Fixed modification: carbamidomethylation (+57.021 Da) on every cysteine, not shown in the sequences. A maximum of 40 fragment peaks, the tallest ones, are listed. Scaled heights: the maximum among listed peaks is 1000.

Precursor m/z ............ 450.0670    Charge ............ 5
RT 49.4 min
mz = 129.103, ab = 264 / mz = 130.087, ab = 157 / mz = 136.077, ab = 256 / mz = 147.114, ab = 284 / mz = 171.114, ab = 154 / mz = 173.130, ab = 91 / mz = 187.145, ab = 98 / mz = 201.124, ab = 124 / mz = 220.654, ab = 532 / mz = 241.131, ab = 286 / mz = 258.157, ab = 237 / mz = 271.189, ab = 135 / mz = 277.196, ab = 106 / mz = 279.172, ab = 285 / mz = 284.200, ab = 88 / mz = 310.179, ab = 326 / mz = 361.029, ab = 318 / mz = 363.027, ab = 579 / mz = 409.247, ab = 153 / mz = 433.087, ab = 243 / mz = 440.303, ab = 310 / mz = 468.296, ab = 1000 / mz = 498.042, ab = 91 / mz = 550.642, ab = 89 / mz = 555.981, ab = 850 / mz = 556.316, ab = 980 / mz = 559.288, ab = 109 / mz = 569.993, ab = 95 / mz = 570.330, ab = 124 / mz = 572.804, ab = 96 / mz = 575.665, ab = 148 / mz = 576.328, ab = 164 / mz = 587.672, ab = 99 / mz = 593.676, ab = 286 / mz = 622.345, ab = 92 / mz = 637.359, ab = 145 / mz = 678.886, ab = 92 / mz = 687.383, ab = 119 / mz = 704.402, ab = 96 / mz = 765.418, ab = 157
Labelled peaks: 147.11 y1 | 310.18 y2 | 409.25 y3 | 637.36 y5 | 765.42 y6 | 555.98 y14³⁺ | 593.68 y15³⁺ | 258.16 b2 | 468.30 b4 | 570.33 b10²⁺ | 575.67 b15³⁺ | 129.10 y1-H2O | 130.09 y1-NH3 | 241.13 b2-NH3 | 440.30 a4 | 173.13 internal-LS-CO | 201.12 internal-LS | 136.08 immonium Y | 556.32 y14³⁺ iso1
Candidates:
1) TRPLLSIRSDKTLQDIVYK [firm, 99%]
Modifications: none
Formula: C100H172N28O30
Bond coverage: 10 of 18
Residues whose order the peaks leave open: T1-R2, P3-L4, S6-D10, K11-L13

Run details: Organism of origin: Homo sapiens. Proteins were proteolysed with trypsin. Fragmented using HCD.